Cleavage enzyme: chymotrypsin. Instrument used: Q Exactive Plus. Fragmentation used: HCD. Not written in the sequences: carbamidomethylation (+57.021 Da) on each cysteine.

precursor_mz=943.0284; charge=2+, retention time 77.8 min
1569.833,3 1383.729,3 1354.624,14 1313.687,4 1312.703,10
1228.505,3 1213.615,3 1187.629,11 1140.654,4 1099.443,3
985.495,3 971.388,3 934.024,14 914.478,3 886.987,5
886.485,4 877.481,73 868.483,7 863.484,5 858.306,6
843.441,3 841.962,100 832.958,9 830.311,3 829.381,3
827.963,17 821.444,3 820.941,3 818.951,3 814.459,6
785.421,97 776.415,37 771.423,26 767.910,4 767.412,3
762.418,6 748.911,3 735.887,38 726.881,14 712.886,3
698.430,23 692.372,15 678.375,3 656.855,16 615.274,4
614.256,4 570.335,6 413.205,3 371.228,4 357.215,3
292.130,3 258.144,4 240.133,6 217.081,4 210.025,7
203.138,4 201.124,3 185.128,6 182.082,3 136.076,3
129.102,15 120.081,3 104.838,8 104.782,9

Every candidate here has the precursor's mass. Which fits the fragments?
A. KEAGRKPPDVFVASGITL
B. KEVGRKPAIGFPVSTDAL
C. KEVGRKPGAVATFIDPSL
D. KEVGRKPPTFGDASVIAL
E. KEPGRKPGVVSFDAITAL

Answer D: KEVGRKPPTFGDASVIAL. The matched b and y ions number 3 for A, 9 for B, 7 for C, 17 for D and 5 for E.

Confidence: high
Peak identities:
841.962: b16²⁺
785.421: b15²⁺
877.481: b17²⁺
735.887: b14²⁺
776.415: b15-H2O²⁺
698.430: b6
656.855: b12²⁺
692.372: b13²⁺
726.881: b14-H2O²⁺
934.024: p-H2O²⁺
1187.629: y12
1312.703: b12
832.958: b16-H2O²⁺
868.483: b17-H2O²⁺
240.133: b2-H2O
570.335: b5
814.459: y16²⁺
185.128: y2-H2O
203.138: y2
1140.654: b10
258.144: b2
371.228: internal ASVI
615.274: internal PPTFGD
1569.833: b15
357.215: b3
120.081: immonium F
1383.729: b13